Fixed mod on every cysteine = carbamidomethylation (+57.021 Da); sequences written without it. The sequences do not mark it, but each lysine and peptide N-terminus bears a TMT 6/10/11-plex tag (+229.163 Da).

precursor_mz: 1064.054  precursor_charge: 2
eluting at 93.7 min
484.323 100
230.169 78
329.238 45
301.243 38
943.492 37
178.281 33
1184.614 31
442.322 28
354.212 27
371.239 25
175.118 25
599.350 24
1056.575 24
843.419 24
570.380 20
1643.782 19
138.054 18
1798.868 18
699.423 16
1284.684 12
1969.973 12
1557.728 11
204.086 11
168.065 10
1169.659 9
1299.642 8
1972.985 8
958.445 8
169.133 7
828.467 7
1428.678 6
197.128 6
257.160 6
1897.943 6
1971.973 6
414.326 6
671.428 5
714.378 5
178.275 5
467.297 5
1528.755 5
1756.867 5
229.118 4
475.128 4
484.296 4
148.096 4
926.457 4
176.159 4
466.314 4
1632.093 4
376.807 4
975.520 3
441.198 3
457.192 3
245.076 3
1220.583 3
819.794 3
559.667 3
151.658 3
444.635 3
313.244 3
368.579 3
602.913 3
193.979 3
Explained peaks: {"175.118": "y1", "371.239": "y3", "484.323": "y4", "599.350": "y5", "714.378": "y6", "843.419": "y7", "958.445": "y8", "1184.614": "y10", "1299.642": "y11", "1428.678": "y12", "1557.728": "y13", "1798.868": "y15", "329.238": "b1", "442.322": "b2", "570.380": "b3", "699.423": "b4", "828.467": "b5", "943.492": "b6", "1056.575": "b7", "1169.659": "b8", "1284.684": "b9", "1528.755": "b11", "1643.782": "b12", "1756.867": "b13", "257.160": "y2-NH3", "354.212": "y3-NH3", "466.314": "y4-H2O", "467.297": "y4-NH3", "926.457": "b6-NH3", "301.243": "a1", "414.326": "a2", "671.428": "a4", "169.133": "internal-PV-CO", "197.128": "internal-PV", "229.118": "internal-DL", "245.076": "internal-ED", "441.198": "internal-DDIP", "475.128": "internal-DEDD", "230.169": "tag ion"}
Likeliest peptide: VLQEEDLIDEDDIPVR (secure, 99%)
Modifications: only the fixed ones | Elemental formula: C89[13C]4H152N21[15N]O34 | Theoretical neutral mass: 2126.0946 Da | Backbone bonds with an ion: 14 of 15 | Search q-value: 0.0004 | Neutral mass: 2126.093 Da | Termini: one end was not made by the enzyme | Residues the ladder does not order: P14-V15

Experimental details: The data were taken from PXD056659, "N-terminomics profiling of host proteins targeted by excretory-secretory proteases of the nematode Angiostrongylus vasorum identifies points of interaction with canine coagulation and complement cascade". Species listed for the study: Canis lupus familiaris and Angiostrongylus vasorum. The study asks which canine blood proteins are cleaved by excretory/secretory proteins (ESP, containing proteases) of the nematode Angiostrongylus vasorum. Plasma and serum from 5 healthy dogs were incubated with ESP or PBS. N-terminal peptides were enriched by TAILS with TMT10plex labelling, so each run holds all 10 samples of one material, injected in technical triplicate. Experimental condition: material: serum; health: healthy; tmt channels: Angiostrongylus vasorum ESP-treated and PBS control, 5 dogs each; extract: post-polymer N-terminal peptides (TAILS). The proteins were cleaved with trypsin. Data were collected with HCD fragmentation on Orbitrap Fusion Lumos.